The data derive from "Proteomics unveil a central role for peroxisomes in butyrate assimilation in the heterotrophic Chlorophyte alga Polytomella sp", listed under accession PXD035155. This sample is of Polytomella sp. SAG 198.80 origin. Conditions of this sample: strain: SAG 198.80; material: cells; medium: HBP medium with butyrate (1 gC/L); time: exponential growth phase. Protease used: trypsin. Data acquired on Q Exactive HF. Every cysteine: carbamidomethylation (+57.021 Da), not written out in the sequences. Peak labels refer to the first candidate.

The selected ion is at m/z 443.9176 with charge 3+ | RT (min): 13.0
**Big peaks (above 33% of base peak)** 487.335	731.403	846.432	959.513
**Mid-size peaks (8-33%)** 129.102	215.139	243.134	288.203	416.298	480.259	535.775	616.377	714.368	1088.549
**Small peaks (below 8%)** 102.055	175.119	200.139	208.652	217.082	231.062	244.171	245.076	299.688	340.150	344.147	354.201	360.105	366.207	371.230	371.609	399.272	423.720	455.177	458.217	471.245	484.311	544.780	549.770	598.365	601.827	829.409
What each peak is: 846.432 is y7+; 959.513 is y8+; 731.403 is y6+; 487.335 is y4+; 616.377 is y5+; 1088.549 is y9+; 416.298 is y3+; 535.775 is y9-H2O++; 714.368 is b6+; 215.139 is int LE-CO; 288.203 is y2+; 480.259 is y8++; 243.134 is int LE; 598.365 is y5-H2O+; 299.688 is y5-H2O++; 829.409 is y7-NH3+; 544.780 is y9++; 423.720 is y7++; 366.207 is y6++; 175.119 is y1+; 484.311 is b4+; 399.272 is y3-NH3+; 244.171 is y4++; 471.245 is int LEID; 371.230 is b3+; 360.105 is int DDE; 344.147 is int IDD; 200.139 is y3-NH3++; 354.201 is b3-NH3+; 231.062 is int DD; 102.055 is imm. E; 245.076 is int DE; 217.082 is int DE-CO; 208.652 is y3++
Suggested sequence: KLEIDDEAKLR
Reliability: confident
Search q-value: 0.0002 | Protein: 40S ribosomal protein S6 (PPAR00522_LOCUS1364, A0A7S0UK36) | Neutral mass: 1328.731 Da